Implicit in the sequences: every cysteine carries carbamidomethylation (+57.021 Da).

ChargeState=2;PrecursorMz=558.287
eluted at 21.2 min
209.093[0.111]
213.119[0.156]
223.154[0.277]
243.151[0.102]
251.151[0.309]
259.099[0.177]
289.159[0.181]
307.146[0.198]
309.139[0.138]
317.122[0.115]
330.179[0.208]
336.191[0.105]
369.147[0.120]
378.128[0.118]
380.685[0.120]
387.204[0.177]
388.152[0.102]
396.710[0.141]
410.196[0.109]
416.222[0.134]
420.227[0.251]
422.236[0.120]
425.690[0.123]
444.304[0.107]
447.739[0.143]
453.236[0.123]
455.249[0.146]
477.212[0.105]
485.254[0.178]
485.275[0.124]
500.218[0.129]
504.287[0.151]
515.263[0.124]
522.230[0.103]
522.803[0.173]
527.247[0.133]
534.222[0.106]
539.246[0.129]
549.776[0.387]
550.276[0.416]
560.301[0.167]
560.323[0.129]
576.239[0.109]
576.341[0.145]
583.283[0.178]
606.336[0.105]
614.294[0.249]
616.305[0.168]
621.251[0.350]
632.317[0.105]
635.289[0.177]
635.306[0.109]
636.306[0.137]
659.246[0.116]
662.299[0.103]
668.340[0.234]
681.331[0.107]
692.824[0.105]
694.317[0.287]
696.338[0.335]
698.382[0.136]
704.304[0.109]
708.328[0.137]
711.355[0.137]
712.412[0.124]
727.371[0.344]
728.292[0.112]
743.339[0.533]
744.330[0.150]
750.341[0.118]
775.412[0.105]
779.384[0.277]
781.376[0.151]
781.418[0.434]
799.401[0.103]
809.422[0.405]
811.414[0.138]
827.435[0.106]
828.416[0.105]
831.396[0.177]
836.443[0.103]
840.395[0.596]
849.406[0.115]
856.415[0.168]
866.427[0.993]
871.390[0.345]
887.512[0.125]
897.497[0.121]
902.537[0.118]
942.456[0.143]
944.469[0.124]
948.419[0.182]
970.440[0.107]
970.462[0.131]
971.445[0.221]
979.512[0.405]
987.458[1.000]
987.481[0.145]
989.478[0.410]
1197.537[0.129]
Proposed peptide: KFEQYLCK, probability 0.98
Matched intensity: 25%
Backbone bonds with an ion: 6 of 7
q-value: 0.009
Order not fixed by the main ion series: C7-K8
Interpreted peaks: y2 (307.15), b3-H2O (387.20), y3 (420.23), b4-H2O (515.26), precursor-NH3^2 (549.78), precursor-NH3^2+i (550.28), y4 (583.28), a5 (668.34), y5-NH3 (694.32), b5 (696.34), y5 (711.36), b6 (809.42), y6 (840.40), y7-NH3 (970.44), y7 (987.46)

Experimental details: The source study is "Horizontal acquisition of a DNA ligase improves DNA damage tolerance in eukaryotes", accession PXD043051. This sample is of Adineta vaga origin. Experimental condition: material: whole animal soluble protein extract. The protease here was trypsin. Analysis was carried out on timsTOF Pro.